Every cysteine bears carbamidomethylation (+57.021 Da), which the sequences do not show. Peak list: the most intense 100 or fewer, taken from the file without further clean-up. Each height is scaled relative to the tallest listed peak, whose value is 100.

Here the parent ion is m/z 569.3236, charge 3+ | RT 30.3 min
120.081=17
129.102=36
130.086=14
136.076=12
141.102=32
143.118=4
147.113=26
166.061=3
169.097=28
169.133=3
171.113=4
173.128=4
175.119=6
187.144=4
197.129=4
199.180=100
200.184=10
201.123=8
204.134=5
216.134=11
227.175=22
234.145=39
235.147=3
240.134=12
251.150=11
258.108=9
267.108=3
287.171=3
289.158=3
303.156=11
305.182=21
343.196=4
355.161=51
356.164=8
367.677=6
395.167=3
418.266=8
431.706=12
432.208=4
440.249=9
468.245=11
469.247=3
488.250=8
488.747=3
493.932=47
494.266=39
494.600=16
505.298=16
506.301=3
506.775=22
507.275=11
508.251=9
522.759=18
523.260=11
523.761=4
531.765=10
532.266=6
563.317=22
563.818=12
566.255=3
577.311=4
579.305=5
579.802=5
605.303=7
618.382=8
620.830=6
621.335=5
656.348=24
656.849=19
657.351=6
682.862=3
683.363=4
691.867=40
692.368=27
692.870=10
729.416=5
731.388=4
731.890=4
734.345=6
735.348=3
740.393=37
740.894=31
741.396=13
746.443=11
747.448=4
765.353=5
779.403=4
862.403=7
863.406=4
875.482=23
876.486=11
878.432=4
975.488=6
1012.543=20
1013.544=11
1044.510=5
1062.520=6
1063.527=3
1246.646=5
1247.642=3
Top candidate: LIPAADIHEQISLASK - secure
Elemental formula: C76H128N20O24 | Monoisotopic mass: 1704.9410 Da | Precursor error: +4.6 ppm | Share of listed intensity explained: 80% | Bonds covered: 14 of 15 | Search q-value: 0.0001 | Observed mass: 1704.949 Da | Stretches of unproven order: none
Peak identities: 147.113 is y1+, 234.145 is y2+, 305.182 is y3+, 418.266 is y4+, 505.298 is y5+, 618.382 is y6+, 746.443 is y7+, 875.482 is y8+, 1012.543 is y9+, 506.775 is y9++, 563.317 is y10++, 620.830 is y11++, 656.348 is y12++, 691.867 is y13++, 740.393 is y14++, 493.932 is y14+++, 227.175 is b2+, 129.102 is y1-H2O+, 130.086 is y1-NH3+, 216.134 is y2-H2O+, 287.171 is y3-H2O+, 201.123 is y4-NH3++, 729.416 is y7-NH3+, 682.862 is y13-H2O++, 731.388 is y14-H2O++, 199.180 is a2+, 141.102 is PA-CO internal, 169.097 is PA internal, 240.134 is PAA internal, 251.150 is IH internal, 258.108 is EQ internal, 267.108 is HE internal, 355.161 is PAAD internal, 395.167 is HEQ internal, 468.245 is PAADI internal, 508.251 is IHEQ internal, 605.303 is PAADIH internal, 200.184 is a2+ M+1, 235.147 is y2+ M+1, 356.164 is PAAD internal M+1, 469.247 is PAADI internal M+1, 494.266 is y14+++ M+1, 494.600 is y14+++ M+2, 506.301 is y5+ M+1, 507.275 is y9++ M+1, 563.818 is y10++ M+1, 621.335 is y11++ M+1, 656.849 is y12++ M+1, 657.351 is y12++ M+2, 683.363 is y13-H2O++ M+1, 692.368 is y13++ M+1, 692.870 is y13++ M+2, 731.890 is y14-H2O++ M+1, 740.894 is y14++ M+1, 741.396 is y14++ M+2, 747.448 is y7+ M+1, 876.486 is y8+ M+1, 1013.544 is y9+ M+1

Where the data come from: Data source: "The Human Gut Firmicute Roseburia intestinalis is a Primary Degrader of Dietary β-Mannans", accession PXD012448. Source organism: Roseburia intestinalis L1-82. Sample conditions: strain: L1-82; genome: PRJNA30005; medium: YCFA with 0.5% glucose; time: mid-exponential phase. Peptides were generated by digestion with trypsin. Note that the data were acquired on Q Exactive with HCD fragmentation.